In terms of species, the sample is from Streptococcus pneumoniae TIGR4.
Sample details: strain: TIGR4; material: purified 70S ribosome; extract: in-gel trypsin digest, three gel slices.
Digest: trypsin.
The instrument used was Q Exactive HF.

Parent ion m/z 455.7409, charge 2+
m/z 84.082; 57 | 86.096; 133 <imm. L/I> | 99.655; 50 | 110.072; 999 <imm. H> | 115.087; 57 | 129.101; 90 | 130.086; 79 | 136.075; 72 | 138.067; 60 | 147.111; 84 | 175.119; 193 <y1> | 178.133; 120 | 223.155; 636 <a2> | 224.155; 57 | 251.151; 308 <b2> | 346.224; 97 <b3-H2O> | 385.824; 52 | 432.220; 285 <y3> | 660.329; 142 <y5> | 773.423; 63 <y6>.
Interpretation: HLIDQER
How sure: 98%
Precursor mass error: +0.5 ppm
Explained intensity: 79%
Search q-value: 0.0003
Source protein: ATP synthase epsilon chain (atpC, P63667)
Location: 114-120